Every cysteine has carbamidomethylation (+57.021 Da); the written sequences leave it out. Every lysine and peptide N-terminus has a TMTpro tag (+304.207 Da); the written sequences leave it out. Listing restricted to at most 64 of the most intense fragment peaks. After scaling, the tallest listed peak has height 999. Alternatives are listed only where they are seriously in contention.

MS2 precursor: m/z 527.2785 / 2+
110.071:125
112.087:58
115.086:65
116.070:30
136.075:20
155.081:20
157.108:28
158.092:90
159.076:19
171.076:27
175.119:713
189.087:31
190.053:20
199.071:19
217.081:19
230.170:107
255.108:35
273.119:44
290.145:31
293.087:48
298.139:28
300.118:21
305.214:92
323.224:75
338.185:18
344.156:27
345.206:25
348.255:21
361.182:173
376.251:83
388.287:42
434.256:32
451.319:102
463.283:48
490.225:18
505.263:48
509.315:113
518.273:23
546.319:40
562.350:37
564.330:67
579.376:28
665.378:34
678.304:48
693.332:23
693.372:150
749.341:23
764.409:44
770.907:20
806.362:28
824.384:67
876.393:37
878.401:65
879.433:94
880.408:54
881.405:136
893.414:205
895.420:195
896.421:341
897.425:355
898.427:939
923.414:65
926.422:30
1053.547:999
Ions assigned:
y1 +R 175.119
y2 +D 290.145
y3 +A 361.182
y4 +E 490.225
y6 +ST 678.304
b1 +A 376.251
b2 +S 463.283
b3 +T 564.330
b4 +E 693.372
b5 +A 764.409
b6 +D 879.433
y1-H2O 157.108
y1-NH3 158.092
y2-NH3 273.119
y3-NH3 344.156
b3-H2O 546.319
a1 348.255
a4 665.378
precursor-H2O^2 518.273
precursor 1053.547
imm(R-NH3) 112.087
tag ion 305.214
Best hit: ASTEADR
Confidence in the match: confident, 99%
Molecular formula: C36[13C]7H73N11[15N]2O17 | Calculated monoisotopic mass: 1052.5423 Da | Precursor mass error: +0.1 ppm | Cleavages seen: 6 of 6 | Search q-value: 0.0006 | From protein: Eukaryotic translation initiation factor 4 gamma 3 (Eif4g3, Q80XI3) | Protein positions: 1183-1189 | Taxon: Mus musculus | Measured neutral mass: 1052.542 Da | Order not shown by the fragments: none

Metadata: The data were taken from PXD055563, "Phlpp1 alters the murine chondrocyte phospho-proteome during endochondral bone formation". Species of origin: Mus musculus. Sample details: material: chondrocytes; extract: total protein (unenriched); fraction: 10. The proteins had been digested by trypsin. Measured on Orbitrap Fusion Lumos.